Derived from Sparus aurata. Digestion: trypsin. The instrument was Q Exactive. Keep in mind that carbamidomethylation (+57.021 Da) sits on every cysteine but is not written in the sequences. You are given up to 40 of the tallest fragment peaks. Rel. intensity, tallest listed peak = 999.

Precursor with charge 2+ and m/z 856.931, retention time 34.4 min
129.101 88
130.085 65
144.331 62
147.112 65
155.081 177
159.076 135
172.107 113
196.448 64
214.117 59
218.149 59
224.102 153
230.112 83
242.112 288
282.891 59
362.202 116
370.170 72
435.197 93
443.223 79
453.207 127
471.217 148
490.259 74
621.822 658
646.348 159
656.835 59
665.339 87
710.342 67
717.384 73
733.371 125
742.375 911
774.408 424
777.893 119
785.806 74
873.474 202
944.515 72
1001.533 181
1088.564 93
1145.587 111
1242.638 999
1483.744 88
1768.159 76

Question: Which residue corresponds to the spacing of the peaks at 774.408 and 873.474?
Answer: The gap is 99.066, which matches valine (V), residue mass 99.068.

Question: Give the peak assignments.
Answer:
| m/z | ion |
|---|---|
| 129.101 | y1-H2O |
| 130.085 | y1-NH3 |
| 147.112 | y1 |
| 155.081 | int. PG |
| 159.076 | b2 |
| 218.149 | y2 |
| 224.102 | int. PGS-H2O |
| 230.112 | b3 |
| 242.112 | int. PGS |
| 362.202 | y4 |
| 370.170 | int. PGSGA |
| 443.223 | a6 |
| 453.207 | b6-H2O |
| 471.217 | b6 |
| 490.259 | y5 |
| 621.822 | y15²⁺ |
| 646.348 | y7 |
| 665.339 | y16²⁺ |
| 717.384 | y8 |
| 733.371 | y18-H2O²⁺ |
| 742.375 | y18²⁺ |
| 774.408 | y9 |
| 777.893 | y19²⁺ |
| 873.474 | y10 |
| 944.515 | y11 |
| 1001.533 | y12 |
| 1088.564 | y13 |
| 1145.587 | y14 |
| 1242.638 | y15 |
| 1483.744 | y18 |

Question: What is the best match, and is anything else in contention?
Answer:
- TGAPGSPGSGAVGAGVQGSAK (0.99)

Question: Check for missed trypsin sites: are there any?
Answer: No missed cleavages.

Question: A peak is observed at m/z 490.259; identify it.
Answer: The peak at m/z 490.259 is y5: the last 5 residues (QGSAK), charge 1+.